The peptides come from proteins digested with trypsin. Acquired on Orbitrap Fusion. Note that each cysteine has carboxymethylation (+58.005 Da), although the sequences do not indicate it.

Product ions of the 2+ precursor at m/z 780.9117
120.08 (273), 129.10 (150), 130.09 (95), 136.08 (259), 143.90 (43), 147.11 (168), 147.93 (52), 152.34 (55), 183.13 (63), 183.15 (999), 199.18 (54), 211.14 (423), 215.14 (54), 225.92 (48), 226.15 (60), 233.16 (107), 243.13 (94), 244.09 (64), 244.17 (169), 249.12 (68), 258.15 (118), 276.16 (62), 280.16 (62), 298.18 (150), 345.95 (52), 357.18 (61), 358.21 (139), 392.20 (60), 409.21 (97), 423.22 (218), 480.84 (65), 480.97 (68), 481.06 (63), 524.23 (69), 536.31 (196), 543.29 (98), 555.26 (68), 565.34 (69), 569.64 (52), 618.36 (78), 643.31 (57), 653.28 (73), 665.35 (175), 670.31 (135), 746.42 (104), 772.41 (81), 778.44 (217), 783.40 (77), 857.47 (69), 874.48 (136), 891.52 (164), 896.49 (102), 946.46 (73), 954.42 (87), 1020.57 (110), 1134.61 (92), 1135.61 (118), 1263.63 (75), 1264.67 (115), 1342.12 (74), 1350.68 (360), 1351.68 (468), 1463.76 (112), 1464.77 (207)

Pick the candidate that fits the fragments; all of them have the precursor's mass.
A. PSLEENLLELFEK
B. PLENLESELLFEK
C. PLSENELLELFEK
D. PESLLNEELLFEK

Best fit: C
Matched b and y ions: 14 for A, 9 for B, 17 for C and 8 for D.

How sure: 0.99
Ion assignments: 120.08 (immonium F), 129.10 (y1-H2O), 130.09 (y1-NH3), 147.11 (y1), 183.15 (a2), 211.14 (b2), 215.14 (int EL-CO), 243.13 (int EL), 258.15 (y2-H2O), 276.16 (y2), 280.16 (b3-H2O), 298.18 (b3), 357.18 (int NEL), 409.21 (b4-H2O), 423.22 (y3), 524.23 (b5-NH3), 536.31 (y4), 653.28 (b6-NH3), 665.35 (y5), 670.31 (b6), 772.41 (p-NH3++), 778.44 (y6), 783.40 (b7), 874.48 (y7-NH3), 891.52 (y7), 896.49 (b8), 1020.57 (y8), 1134.61 (y9), 1135.61 (y9 isotope), 1263.63 (y10), 1350.68 (y11), 1351.68 (y11 isotope), 1463.76 (y12)